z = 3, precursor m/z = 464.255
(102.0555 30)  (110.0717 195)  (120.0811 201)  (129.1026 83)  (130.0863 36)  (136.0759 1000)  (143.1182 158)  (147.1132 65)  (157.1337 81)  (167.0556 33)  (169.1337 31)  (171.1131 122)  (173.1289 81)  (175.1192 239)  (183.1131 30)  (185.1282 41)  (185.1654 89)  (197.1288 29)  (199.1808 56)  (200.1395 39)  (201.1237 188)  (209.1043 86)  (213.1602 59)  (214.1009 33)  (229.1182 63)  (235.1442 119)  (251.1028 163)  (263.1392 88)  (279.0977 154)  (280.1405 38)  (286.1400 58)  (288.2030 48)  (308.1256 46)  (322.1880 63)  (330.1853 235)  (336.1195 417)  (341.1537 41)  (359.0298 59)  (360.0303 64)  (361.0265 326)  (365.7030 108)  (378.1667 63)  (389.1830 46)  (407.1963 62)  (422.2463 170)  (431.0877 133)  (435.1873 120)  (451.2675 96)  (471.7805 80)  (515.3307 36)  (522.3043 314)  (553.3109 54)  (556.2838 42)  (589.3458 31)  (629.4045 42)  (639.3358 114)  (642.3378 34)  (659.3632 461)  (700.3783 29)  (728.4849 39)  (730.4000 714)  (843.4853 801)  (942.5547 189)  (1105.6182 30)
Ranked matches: {"IGDYVLAHAYLR": 0.99}
PTMs: none; Chemical formula: C65H99N17O17; Explained intensity: 77%; Cleavages seen: 11 of 11; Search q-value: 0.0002; Precursor neutral mass: 1389.743 Da; Residues whose order the peaks leave open: none
Marked peaks:
imm. H 110.0717
imm. Y 136.0759
a(2) 143.1182
int LA-CO 157.1337
b(2) 171.1131
y(1) 175.1192
int LA 185.1282
int VL-CO 185.1654
int AH 209.1043
int VL 213.1602
int YV-CO 235.1442
int DY-CO 251.1028
int YV 263.1392
int DY 279.0977
int AHA 280.1405
b(3) 286.1400
y(2) 288.2030
int LAH 322.1880
y(5)(2+) 330.1853
int GDY 336.1195
y(6)(2+) 365.7030
int DYV 378.1667
y(7)(2+) 422.2463
int GDYV 435.1873
y(3) 451.2675
y(8)(2+) 471.7805
y(4) 522.3043
y(9)(2+) 553.3109
y(11)(2+) 639.3358
y(5)-NH3 642.3378
y(5) 659.3632
y(6) 730.4000
y(7) 843.4853
y(8) 942.5547
y(9) 1105.6182

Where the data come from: Enzyme used for proteolysis: trypsin. MS/MS acquired on Q Exactive.